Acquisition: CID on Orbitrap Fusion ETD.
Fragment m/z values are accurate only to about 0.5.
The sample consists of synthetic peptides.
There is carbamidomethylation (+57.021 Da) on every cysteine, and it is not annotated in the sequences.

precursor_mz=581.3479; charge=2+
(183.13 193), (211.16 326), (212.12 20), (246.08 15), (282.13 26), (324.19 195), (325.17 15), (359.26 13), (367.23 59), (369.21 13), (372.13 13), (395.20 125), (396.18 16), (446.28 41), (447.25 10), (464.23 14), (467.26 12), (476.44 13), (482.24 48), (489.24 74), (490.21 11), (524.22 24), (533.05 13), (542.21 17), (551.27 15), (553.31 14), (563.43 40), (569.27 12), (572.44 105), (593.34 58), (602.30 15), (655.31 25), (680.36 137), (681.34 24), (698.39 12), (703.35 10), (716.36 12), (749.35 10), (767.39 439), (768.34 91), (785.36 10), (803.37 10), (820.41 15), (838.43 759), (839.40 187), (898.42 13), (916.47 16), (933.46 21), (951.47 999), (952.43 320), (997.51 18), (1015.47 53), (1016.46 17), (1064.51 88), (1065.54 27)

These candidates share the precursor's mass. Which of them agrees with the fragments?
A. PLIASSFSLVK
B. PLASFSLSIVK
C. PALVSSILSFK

A - PLIASSFSLVK. A count of matched b and y ions gives 20 for A, 15 for B and 4 for C.

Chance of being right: 0.99
Ions assigned: 183.13 is a2, 211.16 is b2, 324.19 is b3, 367.23 is a4, 395.20 is b4, 396.18 is b4 isotope, 446.28 is y4, 447.25 is y4 isotope, 482.24 is b5, 572.44 is p-H2O^2, 593.34 is y5, 680.36 is y6, 681.34 is y6 isotope, 767.39 is y7, 768.34 is y7 isotope, 838.43 is y8, 839.40 is y8 isotope, 933.46 is y9-H2O, 951.47 is y9, 952.43 is y9 isotope, 1015.47 is b10, 1016.46 is b10 isotope, 1064.51 is y10, 1065.54 is y10 isotope